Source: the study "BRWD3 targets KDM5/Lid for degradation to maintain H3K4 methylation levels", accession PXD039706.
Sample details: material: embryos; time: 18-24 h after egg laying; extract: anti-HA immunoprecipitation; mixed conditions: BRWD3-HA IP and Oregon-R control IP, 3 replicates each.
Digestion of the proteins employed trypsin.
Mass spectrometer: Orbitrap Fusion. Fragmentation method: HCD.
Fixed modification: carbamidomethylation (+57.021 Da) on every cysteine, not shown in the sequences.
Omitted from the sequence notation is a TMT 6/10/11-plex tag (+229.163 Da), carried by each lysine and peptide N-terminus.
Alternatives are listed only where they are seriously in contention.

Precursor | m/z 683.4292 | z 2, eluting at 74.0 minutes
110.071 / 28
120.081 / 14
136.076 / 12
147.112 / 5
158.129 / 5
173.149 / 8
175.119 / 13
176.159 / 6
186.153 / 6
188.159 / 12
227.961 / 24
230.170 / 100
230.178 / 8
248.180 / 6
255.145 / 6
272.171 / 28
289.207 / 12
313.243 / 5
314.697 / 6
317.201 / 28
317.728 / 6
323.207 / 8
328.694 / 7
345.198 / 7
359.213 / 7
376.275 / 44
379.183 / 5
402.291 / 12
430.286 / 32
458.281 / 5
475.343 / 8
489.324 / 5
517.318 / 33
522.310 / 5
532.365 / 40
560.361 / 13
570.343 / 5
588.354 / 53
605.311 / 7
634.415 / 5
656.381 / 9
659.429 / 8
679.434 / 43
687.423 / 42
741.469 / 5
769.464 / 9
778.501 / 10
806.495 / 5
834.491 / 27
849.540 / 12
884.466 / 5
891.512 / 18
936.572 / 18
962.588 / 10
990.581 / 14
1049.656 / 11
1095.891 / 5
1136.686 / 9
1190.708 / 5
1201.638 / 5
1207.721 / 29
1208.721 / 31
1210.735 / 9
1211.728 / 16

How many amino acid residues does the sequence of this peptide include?
The peptide is 9 residues long.

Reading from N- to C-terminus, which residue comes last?
K (lysine).

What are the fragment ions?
[(376.275, "y1"), (475.343, "y2"), (532.365, "y3"), (679.434, "y4"), (778.501, "y5"), (849.540, "y6"), (936.572, "y7"), (1049.656, "y8"), (317.201, "b1"), (430.286, "b2"), (517.318, "b3"), (588.354, "b4"), (687.423, "b5"), (834.491, "b6"), (891.512, "b7"), (990.581, "b8"), (570.343, "b4-H2O"), (289.207, "a1"), (402.291, "a2"), (489.324, "a3"), (560.361, "a4"), (659.429, "a5"), (806.495, "a6"), (962.588, "a8"), (120.081, "Imm-F"), (230.170, "tag ion")]

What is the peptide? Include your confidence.
SLSAVFGVK
Probability: 99%

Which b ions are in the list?
b1, b2, b3, b4, b5, b6, b7 and b8.